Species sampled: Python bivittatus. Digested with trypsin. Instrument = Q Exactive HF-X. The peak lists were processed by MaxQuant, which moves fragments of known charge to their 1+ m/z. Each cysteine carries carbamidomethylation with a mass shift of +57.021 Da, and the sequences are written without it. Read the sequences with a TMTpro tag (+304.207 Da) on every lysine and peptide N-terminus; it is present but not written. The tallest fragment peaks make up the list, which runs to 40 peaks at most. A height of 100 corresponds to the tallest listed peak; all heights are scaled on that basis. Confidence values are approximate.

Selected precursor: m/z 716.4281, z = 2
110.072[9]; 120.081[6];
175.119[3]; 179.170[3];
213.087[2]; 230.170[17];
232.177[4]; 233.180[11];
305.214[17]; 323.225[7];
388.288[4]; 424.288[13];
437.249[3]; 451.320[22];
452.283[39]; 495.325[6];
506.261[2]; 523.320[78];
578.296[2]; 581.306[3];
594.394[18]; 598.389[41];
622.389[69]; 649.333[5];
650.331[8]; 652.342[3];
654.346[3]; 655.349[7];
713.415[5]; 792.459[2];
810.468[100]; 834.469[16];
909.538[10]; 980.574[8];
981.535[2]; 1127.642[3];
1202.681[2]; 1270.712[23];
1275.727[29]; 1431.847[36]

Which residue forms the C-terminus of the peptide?
K = lysine.

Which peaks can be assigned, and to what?
- y1, 451.320
- y2, 598.389
- y3, 713.415
- y4, 810.468
- y5, 909.538
- y6, 980.574
- b1, 452.283
- b2, 523.320
- b3, 622.389
- b5, 834.469
- b6, 981.535
- y4-H2O, 792.459
- a1, 424.288
- a2, 495.325
- a3, 594.394
- precursor, 1431.847
- int. PD, 213.087
- F immonium, 120.081
- whole tag, 305.214

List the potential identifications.
FAVPDFK
Certainty: almost certain, 99%

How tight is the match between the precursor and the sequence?
-0.2 ppm, based on a calculated m/z of 716.4282.